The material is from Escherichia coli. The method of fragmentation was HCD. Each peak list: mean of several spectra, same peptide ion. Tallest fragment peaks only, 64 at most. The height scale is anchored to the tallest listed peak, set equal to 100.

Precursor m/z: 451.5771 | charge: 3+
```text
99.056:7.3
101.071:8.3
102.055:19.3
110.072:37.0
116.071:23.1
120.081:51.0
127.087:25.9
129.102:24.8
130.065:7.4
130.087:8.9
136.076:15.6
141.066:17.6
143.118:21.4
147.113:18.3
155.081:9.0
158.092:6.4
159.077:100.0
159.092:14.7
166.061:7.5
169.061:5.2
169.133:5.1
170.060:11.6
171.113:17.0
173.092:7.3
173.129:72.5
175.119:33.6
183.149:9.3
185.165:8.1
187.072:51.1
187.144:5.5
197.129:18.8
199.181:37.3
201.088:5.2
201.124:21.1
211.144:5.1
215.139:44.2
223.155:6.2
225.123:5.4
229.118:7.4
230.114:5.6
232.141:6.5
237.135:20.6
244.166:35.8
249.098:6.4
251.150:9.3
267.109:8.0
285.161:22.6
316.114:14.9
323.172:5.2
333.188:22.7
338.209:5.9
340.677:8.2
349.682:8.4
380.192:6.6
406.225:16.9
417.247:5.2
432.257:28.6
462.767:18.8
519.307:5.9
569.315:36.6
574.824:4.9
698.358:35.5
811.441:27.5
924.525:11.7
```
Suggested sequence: DAEILLEHVTGR
Probability correct: 0.99
Formula: C58H97N17O20; Calculated monoisotopic mass: 1351.7096 Da; Protein: Release factor glutamine methyltransferase (prmC, P0ACC1); Residues: 23-34; Organism: Escherichia coli; Order not shown by the fragments: D1-A2
Peak assignments:
m/z 102.055: imm E
m/z 110.072: imm H
m/z 158.092: y1-17
m/z 159.077: a2
m/z 169.061: b2-18
m/z 173.092: int AE-28
m/z 173.129: int VT-28
m/z 175.119: y1
m/z 187.072: b2
m/z 201.088: int AE
m/z 201.124: int VT
m/z 232.141: y2
m/z 237.135: int HV
m/z 249.098: int EH-18
m/z 267.109: int EH
m/z 285.161: y5^2
m/z 316.114: b3
m/z 333.188: y3
m/z 340.677: y6-18^2
m/z 349.682: y6^2
m/z 380.192: int LEH
m/z 406.225: y7^2
m/z 432.257: y4
m/z 462.767: y8^2
m/z 519.307: y9^2
m/z 569.315: y5
m/z 574.824: y10-18^2
m/z 698.358: y6
m/z 811.441: y7
m/z 924.525: y8